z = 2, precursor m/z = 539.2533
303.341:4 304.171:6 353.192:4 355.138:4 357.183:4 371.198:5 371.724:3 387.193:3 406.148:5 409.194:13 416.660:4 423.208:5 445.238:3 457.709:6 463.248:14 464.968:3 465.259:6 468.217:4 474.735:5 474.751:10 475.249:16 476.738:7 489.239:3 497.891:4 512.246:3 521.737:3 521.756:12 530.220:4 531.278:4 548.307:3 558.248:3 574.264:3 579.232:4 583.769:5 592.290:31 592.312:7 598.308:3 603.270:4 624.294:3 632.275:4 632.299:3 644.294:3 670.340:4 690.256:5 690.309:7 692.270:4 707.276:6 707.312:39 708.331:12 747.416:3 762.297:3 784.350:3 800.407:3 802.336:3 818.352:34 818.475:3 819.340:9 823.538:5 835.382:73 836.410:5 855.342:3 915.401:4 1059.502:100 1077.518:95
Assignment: ELQDEC(cam)RK, 99%
Calculated monoisotopic mass: 1076.4921 Da | Matched intensity: 33% | Cleavages seen: 5 of 7 | Precursor neutral mass: 1076.492 Da | Order not fixed by the main ion series: C6-K8
Peak annotations:
303.341 4 ?
304.171 6 ?
353.192 4 ?
355.138 4 ?
357.183 4 ?
371.198 5 b3
371.724 3 ?
387.193 3 ?
406.148 5 ?
409.194 13 y6-H2O(2+)
416.660 4 ?
423.208 5 ?
445.238 3 y3-H2O
457.709 6 ?
463.248 14 y3
464.968 3 ?
465.259 6 ?
468.217 4 b4-H2O
474.735 5 y7(2+)
474.751 10 ?
475.249 16 ?
476.738 7 ?
489.239 3 ?
497.891 4 ?
512.246 3 ?
521.737 3 ?
521.756 12 ?
530.220 4 ?
531.278 4 ?
548.307 3 ?
558.248 3 ?
574.264 3 ?
579.232 4 ?
583.769 5 ?
592.290 31 y4
592.312 7 ?
598.308 3 ?
603.270 4 ?
624.294 3 ?
632.275 4 ?
632.299 3 ?
644.294 3 ?
670.340 4 ?
690.256 5 ?
690.309 7 ?
692.270 4 ?
707.276 6 ?
707.312 39 y5
708.331 12 ?
747.416 3 ?
762.297 3 ?
784.350 3 ?
800.407 3 ?
802.336 3 ?
818.352 34 y6-NH3
818.475 3 ?
819.340 9 ?
823.538 5 ?
835.382 73 y6
836.410 5 ?
855.342 3 ?
915.401 4 ?
1059.502 100 ?
1077.518 95 ?

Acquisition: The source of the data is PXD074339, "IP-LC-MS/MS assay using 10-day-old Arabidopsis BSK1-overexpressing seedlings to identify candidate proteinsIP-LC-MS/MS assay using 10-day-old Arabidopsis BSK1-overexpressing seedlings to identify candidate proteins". Species sampled: Arabidopsis thaliana. Recorded for this sample: material: seedlings; time: 10 days; extract: anti-GFP immunoprecipitation. Cleaved with trypsin. The spectra come from timsTOF Pro, and fragmentation was by CID.